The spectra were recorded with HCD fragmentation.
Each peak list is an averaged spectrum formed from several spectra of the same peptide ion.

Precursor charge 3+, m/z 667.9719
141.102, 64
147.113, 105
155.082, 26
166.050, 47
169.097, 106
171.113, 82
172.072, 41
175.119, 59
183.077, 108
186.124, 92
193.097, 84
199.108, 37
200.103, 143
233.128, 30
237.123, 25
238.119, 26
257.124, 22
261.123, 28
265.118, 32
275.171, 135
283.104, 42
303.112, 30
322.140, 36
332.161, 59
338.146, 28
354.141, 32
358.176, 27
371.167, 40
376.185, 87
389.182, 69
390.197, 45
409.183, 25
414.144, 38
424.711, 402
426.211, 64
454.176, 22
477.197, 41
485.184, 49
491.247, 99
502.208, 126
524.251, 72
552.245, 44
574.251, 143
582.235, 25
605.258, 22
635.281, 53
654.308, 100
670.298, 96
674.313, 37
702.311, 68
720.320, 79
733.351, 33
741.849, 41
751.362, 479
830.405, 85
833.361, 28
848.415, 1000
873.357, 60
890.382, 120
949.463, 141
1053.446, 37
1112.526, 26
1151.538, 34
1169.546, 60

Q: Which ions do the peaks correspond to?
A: 147.113 y1 +K, 275.171 y3 +GA, 390.197 y4 +D, 491.247 y5 +T, 654.308 y6 +Y, 751.362 y7 +P, 376.185 y7^2+, 848.415 y8 +P, 424.711 y8^2+, 949.463 y9 +T, 1112.526 y10 +Y, 1169.546 y11 +G, 200.103 b2 +AQ, 257.124 b3 +G, 371.167 b4 +N, 502.208 b5 +M, 670.298 b7 +PA, 833.361 b8 +Y, 890.382 b9 +G, 1053.446 b10 +Y, 237.123 y5-H2O^2+, 733.351 y7-H2O, 830.405 y8-H2O, 1151.538 y11-H2O, 741.849 y14-H2O^2+, 183.077 b2-NH3, 354.141 b4-NH3, 485.184 b5-NH3, 582.235 b6-NH3, 873.357 b9-NH3, 141.102 internal PA-CO, 169.097 internal PA, 171.113 internal TP-CO, 172.072 internal GN, 199.108 internal TP, 233.128 internal PY-CO, 261.123 internal PY, 265.118 internal YT, 303.112 internal GNM, 322.140 internal GYT, 332.161 internal PAY, 358.176 internal PPY, 389.182 internal PAYG, 477.197 internal PYTD, 552.245 internal PAYGY, 574.251 internal PPYTD, 605.258 internal PYTDGA

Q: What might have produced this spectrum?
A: AQGNMPAYGYTPPYTDGAK
Assignment confidence: 0.99